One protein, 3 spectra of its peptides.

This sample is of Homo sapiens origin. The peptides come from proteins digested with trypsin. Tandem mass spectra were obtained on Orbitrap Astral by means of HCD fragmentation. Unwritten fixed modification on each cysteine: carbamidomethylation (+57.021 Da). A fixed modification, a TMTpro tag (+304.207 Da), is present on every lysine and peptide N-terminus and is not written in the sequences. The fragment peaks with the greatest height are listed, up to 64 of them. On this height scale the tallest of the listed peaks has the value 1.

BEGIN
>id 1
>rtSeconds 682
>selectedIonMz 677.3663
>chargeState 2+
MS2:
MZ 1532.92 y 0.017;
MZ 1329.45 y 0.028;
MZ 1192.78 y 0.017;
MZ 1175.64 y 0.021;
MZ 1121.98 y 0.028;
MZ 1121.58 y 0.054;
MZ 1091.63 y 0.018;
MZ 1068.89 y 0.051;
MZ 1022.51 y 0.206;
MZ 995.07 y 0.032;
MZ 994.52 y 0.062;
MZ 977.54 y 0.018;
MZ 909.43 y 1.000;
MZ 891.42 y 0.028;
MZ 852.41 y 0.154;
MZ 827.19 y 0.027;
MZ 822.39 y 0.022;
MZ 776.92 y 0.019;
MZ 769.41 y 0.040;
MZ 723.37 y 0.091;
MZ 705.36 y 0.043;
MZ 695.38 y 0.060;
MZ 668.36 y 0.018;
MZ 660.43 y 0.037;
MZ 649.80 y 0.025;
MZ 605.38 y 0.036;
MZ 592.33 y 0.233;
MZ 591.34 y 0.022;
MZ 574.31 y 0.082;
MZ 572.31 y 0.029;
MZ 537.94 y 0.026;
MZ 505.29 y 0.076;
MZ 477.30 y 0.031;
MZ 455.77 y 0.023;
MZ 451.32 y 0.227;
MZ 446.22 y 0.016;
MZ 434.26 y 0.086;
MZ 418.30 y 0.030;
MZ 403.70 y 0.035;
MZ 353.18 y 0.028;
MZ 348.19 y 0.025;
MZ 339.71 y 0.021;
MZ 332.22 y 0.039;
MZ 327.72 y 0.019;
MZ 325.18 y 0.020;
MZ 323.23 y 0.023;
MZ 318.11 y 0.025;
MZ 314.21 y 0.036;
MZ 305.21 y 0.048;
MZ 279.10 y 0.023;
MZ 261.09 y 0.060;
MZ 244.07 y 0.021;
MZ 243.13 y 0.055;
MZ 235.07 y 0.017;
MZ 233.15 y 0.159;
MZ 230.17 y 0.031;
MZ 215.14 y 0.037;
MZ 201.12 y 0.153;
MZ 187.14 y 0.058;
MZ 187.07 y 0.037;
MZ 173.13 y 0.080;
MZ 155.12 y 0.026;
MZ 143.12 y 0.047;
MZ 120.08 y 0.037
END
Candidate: EASMEGIVTI (confidence 99%)
Assignments: b6 909.43, b3 592.33, b7 1022.51, y2 233.15, b5 852.41, int. VT 201.12, b4 723.37, b1 434.26, b3-H2O 574.31, int. VT-CO 173.13, b2 505.29, a7 994.52, int. ME 261.09, a4 695.38, b8 1121.58, cleaved tag 305.21, b4-H2O 705.36, y3 332.22, int. EG 187.07, y2-H2O 215.14, y3-H2O 314.21, a2 477.30, b6-H2O 891.42, int. MEG 318.11, p-H2O 2+ 668.36

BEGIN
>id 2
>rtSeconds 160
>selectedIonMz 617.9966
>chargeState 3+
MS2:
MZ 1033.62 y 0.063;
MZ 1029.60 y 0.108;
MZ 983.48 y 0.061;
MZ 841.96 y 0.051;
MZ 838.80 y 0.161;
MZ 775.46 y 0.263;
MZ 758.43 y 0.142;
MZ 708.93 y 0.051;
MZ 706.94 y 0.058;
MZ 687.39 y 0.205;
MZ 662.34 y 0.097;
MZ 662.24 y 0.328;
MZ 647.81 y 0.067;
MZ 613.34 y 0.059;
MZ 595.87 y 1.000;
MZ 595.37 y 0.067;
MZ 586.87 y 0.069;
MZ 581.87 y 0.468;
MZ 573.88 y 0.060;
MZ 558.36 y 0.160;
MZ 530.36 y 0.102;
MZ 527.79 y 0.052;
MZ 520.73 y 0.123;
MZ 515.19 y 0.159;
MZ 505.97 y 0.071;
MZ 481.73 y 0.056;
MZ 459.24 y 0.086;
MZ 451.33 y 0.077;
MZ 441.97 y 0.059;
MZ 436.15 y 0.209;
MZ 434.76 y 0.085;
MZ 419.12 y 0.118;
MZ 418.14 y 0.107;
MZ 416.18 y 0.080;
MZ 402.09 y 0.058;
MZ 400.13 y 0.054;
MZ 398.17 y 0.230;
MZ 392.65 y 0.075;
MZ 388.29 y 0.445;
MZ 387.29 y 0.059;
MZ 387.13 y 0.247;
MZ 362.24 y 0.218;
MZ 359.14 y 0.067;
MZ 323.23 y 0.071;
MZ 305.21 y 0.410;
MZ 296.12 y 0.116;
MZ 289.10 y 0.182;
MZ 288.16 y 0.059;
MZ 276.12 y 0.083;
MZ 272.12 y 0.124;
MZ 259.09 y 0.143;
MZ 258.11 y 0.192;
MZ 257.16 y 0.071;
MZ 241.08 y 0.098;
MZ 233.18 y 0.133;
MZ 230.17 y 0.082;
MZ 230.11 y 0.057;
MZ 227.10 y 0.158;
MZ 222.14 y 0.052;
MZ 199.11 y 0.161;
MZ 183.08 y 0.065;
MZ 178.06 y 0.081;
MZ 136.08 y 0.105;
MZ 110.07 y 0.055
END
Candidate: GPVEAKPECQE (confidence 99%)
Assignments: b6 2+ 595.87, cleaved tag 305.21, y5 662.24, int. PEC 387.13, b1 362.24, y3 436.15, b4 687.39, y2-H2O 258.11, b3 558.36, int. PECQ 515.19, y2-NH3 259.09, b5 758.43, y3-NH3 419.12, y3-H2O 418.14, a3 530.36, y2 276.12, b6-H2O 2+ 586.87, y8 2+ 647.81

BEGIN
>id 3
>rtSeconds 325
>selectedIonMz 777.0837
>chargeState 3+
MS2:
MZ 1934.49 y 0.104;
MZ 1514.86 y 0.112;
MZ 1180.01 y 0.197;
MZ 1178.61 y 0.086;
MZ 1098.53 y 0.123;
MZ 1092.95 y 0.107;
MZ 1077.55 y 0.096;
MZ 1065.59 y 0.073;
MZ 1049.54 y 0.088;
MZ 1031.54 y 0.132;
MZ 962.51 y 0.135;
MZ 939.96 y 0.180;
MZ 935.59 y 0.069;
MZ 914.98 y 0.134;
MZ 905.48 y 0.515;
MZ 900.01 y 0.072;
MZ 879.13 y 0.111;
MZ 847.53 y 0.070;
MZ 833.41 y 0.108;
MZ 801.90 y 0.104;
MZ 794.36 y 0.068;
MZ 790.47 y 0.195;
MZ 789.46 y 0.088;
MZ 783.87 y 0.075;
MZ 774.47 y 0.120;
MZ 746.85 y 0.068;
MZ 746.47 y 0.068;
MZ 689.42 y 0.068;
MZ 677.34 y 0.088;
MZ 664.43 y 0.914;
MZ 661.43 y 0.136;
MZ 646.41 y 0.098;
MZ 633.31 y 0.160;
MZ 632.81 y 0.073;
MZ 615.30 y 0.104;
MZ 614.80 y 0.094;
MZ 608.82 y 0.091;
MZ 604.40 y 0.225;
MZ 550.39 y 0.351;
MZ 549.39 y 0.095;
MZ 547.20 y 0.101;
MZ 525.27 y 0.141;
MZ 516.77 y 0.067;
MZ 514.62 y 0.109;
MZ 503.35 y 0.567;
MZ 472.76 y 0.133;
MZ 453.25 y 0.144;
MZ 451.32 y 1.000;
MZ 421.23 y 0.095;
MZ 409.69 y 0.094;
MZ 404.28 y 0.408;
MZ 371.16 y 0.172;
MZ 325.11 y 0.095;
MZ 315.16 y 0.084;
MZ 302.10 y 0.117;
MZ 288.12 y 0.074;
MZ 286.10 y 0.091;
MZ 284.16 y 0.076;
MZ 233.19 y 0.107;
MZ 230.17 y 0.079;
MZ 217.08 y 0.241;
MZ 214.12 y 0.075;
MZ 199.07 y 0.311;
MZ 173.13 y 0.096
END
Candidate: VVTGEDGSESEATVNVK (confidence 99%)
Assignments: y1 451.32, y3 664.43, b2 503.35, b6 905.48, b1 404.28, y2 550.39, int. SE-H2O 199.07, int. SE 217.08, b3 604.40, b5 790.47, b4 661.43, b7 962.51, b8-H2O 1031.54, int. GED 302.10, b8 1049.54, int. TVN 315.16, int. VN 214.12, int. TGE 288.12, y5-NH3 847.53, y6 935.59, y4-NH3 746.47

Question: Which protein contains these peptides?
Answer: Neural cell adhesion molecule 1 (NCAM1, P13591).

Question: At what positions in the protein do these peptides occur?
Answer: VVTGEDGSESEATVNVK (97-113), EASMEGIVTI (564-573), GPVEAKPECQE (821-831).

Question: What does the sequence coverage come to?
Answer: 38 out of 858 residues (4%).